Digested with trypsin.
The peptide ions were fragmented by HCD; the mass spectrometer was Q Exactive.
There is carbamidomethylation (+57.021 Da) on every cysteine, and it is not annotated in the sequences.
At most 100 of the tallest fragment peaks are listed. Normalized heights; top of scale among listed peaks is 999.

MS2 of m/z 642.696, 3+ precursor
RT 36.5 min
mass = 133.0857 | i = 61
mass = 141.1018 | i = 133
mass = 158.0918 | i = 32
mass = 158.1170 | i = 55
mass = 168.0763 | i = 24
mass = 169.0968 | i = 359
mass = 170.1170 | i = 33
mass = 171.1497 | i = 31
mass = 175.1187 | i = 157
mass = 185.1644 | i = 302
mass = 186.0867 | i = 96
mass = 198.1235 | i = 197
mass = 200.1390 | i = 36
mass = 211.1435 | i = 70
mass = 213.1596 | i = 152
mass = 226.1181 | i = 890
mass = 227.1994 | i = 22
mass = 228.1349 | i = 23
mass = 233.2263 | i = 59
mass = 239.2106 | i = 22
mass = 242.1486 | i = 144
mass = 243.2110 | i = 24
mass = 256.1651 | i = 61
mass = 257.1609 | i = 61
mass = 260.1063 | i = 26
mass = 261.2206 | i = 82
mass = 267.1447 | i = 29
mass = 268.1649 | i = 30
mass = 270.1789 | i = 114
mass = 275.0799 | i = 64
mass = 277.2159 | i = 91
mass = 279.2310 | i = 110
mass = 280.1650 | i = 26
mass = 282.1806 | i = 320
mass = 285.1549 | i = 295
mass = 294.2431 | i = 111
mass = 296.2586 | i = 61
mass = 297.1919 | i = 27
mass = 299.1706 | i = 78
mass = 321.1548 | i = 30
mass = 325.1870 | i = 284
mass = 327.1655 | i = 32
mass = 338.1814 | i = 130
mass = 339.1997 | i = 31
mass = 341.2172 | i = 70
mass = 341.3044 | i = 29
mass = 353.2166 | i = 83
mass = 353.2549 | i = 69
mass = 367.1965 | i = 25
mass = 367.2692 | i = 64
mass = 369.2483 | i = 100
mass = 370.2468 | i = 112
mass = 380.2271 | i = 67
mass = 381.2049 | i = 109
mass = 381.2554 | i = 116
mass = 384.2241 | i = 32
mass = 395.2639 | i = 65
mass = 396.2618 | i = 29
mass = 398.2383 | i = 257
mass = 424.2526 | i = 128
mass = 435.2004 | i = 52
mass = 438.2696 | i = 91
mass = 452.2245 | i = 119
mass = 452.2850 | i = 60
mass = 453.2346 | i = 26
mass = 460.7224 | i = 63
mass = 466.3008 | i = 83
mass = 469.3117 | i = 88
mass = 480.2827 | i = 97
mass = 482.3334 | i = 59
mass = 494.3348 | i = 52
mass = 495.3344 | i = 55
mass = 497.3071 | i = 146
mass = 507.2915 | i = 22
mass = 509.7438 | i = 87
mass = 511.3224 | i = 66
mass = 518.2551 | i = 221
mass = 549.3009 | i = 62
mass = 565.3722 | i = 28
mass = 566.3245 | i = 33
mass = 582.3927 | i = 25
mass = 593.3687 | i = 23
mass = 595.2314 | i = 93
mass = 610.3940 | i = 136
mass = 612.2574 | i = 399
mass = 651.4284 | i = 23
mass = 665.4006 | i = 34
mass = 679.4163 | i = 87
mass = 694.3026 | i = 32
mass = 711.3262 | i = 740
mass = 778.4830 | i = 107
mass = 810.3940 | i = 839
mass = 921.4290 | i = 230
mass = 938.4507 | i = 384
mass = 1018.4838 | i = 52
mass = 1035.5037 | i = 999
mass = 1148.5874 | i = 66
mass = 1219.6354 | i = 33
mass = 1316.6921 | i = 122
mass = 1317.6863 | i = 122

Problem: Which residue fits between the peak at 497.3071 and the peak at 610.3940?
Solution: That is a gap of 113.0869, so it matches leucine or isoleucine (L/I) (residue mass 113.0841).

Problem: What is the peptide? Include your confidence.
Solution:
#1 VLQGVLPALPQVVCNYR - firm, 99%

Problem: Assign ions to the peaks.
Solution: {"175.1187": "y_1", "338.1814": "y_2", "452.2245": "y_3", "612.2574": "y_4", "711.3262": "y_5", "810.3940": "y_6", "938.4507": "y_7", "1035.5037": "y_8", "518.2551": "y_8++", "1148.5874": "y_9", "1219.6354": "y_10", "1316.6921": "y_11", "213.1596": "b_2", "341.2172": "b_3", "398.2383": "b_4", "497.3071": "b_5", "610.3940": "b_6", "778.4830": "b_8", "158.0918": "y_1-NH3", "321.1548": "y_2-NH3", "435.2004": "y_3-NH3", "595.2314": "y_4-NH3", "694.3026": "y_5-NH3", "921.4290": "y_7-NH3", "1018.4838": "y_8-NH3", "509.7438": "y_8-NH3++", "380.2271": "b_4-H2O", "480.2827": "b_5-NH3", "593.3687": "b_6-NH3", "185.1644": "a_2", "370.2468": "a_4", "469.3117": "a_5", "582.3927": "a_6", "141.1018": "internal PA-CO", "169.0968": "internal PA", "186.0867": "internal QG", "198.1235": "internal PQ-CO", "200.1390": "internal QV-CO", "211.1435": "internal LP", "226.1181": "internal PQ", "228.1349": "internal QV", "242.1486": "internal LQ", "260.1063": "internal VC", "270.1789": "internal GVL", "275.0799": "internal CN", "282.1806": "internal LPA", "285.1549": "internal QGV", "299.1706": "internal LQG", "325.1870": "internal PQV", "339.1997": "internal LPQ", "395.2639": "internal LPAL", "424.2526": "internal PQVV", "438.2696": "internal LPQV", "507.2915": "internal PALPQ", "1317.6863": "y_11 M+1"}

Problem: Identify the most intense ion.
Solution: The peak at m/z 1035.5037 comes from y_8, that is, the last 8 residues (PQVVCNYR), charge 1+.

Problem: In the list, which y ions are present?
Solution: y1, y2, y3, y4, y5, y6, y7, y8, y9, y10 and y11.

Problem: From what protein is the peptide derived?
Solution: Choriogonadotropin subunit beta variant 1 (CGB1, A6NKQ9), residues 94 to 110 (shared; other genes: 3).